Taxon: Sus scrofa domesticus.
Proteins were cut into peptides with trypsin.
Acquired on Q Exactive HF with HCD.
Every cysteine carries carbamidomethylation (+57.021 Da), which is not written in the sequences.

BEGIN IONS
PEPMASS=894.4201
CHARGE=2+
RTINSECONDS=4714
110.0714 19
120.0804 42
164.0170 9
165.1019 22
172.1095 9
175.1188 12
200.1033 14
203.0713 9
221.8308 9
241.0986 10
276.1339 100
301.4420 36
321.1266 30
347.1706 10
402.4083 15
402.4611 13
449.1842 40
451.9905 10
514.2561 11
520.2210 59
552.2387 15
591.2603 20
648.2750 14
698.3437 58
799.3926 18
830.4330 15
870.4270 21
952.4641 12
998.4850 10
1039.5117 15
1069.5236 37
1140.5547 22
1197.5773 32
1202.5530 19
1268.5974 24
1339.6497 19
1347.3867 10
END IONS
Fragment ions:
| m/z | ion |
|---|---|
| 110.0714 | imm H |
| 120.0804 | imm F |
| 200.1033 | internal-QA |
| 276.1339 | internal-FQ |
| 321.1266 | b2 |
| 347.1706 | internal-FQA |
| 449.1842 | b3 |
| 514.2561 | y4 |
| 520.2210 | b4 |
| 552.2387 | internal-PSHET |
| 591.2603 | b5 |
| 648.2750 | b6 |
| 698.3437 | y6 |
| 799.3926 | y7 |
| 870.4270 | y8 |
| 998.4850 | y9 |
| 1069.5236 | y10 |
| 1140.5547 | y11 |
| 1197.5773 | y12 |
| 1339.6497 | y14 |
Shortlist:
1. [+42.0106]-MFQAAGAAQATPSHETK | 99%
Mods: acetylation on the N-terminus
Chemical formula: C76H118N22O26S
Error: -2.9 ppm
Explained intensity: 70%
Backbone bonds with an ion: 11 of 16
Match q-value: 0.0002
Residues the ladder does not order: M1-F2, P12-S13, H14-K17